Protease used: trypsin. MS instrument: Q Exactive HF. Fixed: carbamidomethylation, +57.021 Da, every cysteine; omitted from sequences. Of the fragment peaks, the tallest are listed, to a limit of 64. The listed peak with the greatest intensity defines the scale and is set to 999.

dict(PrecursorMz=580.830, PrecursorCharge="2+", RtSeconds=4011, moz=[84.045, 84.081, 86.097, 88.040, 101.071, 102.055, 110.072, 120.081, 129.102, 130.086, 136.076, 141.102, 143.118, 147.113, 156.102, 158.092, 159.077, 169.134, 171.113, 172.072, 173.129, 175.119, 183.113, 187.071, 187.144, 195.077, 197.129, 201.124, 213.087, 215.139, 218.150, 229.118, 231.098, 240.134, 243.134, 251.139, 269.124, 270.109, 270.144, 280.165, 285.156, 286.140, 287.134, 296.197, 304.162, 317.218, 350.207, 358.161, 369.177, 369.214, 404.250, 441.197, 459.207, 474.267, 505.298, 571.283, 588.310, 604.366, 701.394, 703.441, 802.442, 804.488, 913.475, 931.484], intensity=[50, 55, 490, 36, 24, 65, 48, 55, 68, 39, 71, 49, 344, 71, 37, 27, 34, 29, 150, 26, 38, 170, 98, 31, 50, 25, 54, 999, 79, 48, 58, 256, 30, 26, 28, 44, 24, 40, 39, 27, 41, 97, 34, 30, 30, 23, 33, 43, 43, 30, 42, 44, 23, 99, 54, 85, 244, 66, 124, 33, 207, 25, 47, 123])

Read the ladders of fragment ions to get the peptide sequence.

The 2+ precursor ion, m/z 580.830, has neutral mass 1159.645 Da.

In the y series, reading runs from the C-terminus and begins at water plus a proton (19.018):
y1 147.113: +128.095 = K
y2 218.150: +71.037 = A
y3 317.218: +99.068 = V
y4 404.250: +87.032 = S
y5 505.298: +101.048 = T
y6 604.366: +99.068 = V
y7 703.441: +99.075 = V
y8 804.488: +101.047 = T
Remaining mass between the last y ion and MH+: 356.16 = residues not identified by this step

Start at 1.007 (a proton) and follow the b series from the N-terminus:
b2 171.113: +170.106 = a gap that could be A + V, or G + L/I
b3 286.140: +115.027 = D

Across the two ladders, b 286.140 to the complement of y 804.488: 71.03 = A

The steps fix (170.106 Da)DATVVTSVAK, where a mass stands for residues that they leave open.

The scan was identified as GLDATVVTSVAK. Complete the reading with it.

GL weighs 170.106, for the gap of 170.106.
Its calculated mass is 1159.645 Da, and the precursor gives 1159.645.

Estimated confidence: firm
Annotation: 147.113: y1+, 218.150: y2+, 317.218: y3+, 404.250: y4+, 505.298: y5+, 604.366: y6+, 703.441: y7+, 804.488: y8+, 171.113: b2+, 286.140: b3+, 129.102: y1-H2O+, 130.086: y1-NH3+, 201.124: y2-NH3+, 143.118: a2+, 159.077: DA-CO internal, 187.071: DA internal, 84.081: immonium K-NH3, 86.097: immonium L/I, 88.040: immonium D
Probably co-isolated: DLETINGLER, 2+, precursor 580.30. Ions: 175.119: y1+, 229.118: b2+, 304.162: y2+, 358.161: b3+, 459.207: b4+, 474.267: y4+, 588.310: y5+, 701.394: y6+, 802.442: y7+, 931.484: y8+